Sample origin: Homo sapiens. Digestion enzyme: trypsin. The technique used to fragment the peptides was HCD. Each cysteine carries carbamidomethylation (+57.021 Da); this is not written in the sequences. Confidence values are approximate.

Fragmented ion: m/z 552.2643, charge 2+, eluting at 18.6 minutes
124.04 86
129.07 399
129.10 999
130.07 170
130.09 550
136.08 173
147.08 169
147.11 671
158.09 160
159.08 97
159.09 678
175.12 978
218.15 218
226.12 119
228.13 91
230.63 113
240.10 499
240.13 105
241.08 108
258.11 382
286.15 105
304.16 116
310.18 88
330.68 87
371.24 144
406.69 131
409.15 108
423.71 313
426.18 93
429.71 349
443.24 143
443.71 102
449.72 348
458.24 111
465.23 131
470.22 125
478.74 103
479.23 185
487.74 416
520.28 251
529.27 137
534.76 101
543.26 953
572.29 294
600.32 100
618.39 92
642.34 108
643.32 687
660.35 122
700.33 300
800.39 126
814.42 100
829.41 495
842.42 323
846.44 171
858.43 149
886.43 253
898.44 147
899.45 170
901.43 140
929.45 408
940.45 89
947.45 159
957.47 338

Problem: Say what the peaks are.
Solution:
y1+ 175.12
precursor-H2O++ 543.26
y5-NH3+ 643.32
immonium W 159.09
b2-H2O+ 240.10
y7++ 487.74
b2+ 258.11
y6++ 423.71
y7-NH3++ 479.23
y1-NH3+ 158.09
y3-NH3+ 443.24
y2+ 304.16
b2-NH3+ 241.08
y5-H2O+ 642.34
y2-H2O+ 286.15
y7-H2O++ 478.74
b3-H2O+ 426.18
y5++ 330.68

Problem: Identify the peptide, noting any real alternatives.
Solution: EQWAERER
Estimated probability: 0.99

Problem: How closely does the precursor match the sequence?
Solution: A theoretical m/z of 552.2651 puts the error at -1.4 ppm.

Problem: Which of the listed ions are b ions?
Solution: b2.

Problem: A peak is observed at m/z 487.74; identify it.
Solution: Ion y7++ is the peak at m/z 487.74: the last 7 residues (QWAERER), charge 2+.